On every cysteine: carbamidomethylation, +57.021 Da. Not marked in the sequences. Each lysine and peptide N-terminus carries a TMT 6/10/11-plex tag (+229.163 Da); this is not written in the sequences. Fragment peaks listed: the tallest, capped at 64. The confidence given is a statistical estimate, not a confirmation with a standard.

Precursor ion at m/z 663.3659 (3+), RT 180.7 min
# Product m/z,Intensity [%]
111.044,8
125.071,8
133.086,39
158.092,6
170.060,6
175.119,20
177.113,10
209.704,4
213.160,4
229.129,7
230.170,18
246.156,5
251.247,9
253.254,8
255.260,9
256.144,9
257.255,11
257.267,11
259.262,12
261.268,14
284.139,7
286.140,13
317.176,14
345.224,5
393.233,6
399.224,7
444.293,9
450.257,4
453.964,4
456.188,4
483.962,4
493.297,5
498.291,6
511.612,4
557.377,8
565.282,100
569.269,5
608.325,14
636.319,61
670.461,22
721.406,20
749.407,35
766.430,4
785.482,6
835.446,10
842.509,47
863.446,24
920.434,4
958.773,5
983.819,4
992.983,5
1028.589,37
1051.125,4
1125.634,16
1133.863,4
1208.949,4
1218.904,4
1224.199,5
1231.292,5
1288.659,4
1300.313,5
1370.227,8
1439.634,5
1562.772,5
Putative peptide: YGDALNPWGDLIVVAR (0.99)
Theoretical neutral mass: 1987.0730 Da
Mass error: +1.4 ppm
Bond coverage: 15 of 15
Peak assignments: y1-17 158.092, y1 175.119, int. IV 213.160, y2-17 229.129, whole tag 230.170, y2 246.156, int. PW-28 256.144, int. PW 284.139, int. GDL 286.140, y3 345.224, b1 393.233, int. GDLI 399.224, y4 444.293, b2 450.257, int. PWGD 456.188, y5 557.377, b3 565.282, int. PWGDL 569.269, a4 608.325, b4 636.319, y6 670.461, a5 721.406, b5 749.407, y7 785.482, a6 835.446, y8 842.509, b6 863.446, y9 1028.589, y10 1125.634

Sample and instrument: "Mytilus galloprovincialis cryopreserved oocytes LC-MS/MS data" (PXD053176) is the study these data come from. The sample was taken from Mytilus galloprovincialis. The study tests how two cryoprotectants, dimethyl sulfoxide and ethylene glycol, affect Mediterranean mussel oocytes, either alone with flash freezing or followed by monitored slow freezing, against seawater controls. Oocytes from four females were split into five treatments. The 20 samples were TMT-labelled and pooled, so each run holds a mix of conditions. The sample: material: oocytes; multiplexed conditions: seawater control, DMSO 1.5 M, ethylene glycol 1.5 M, each cryoprotectant with flash freezing or monitored slow freezing; fraction: 6. Peptides were produced with trypsin as the protease. Instrument used: LTQ Orbitrap Elite.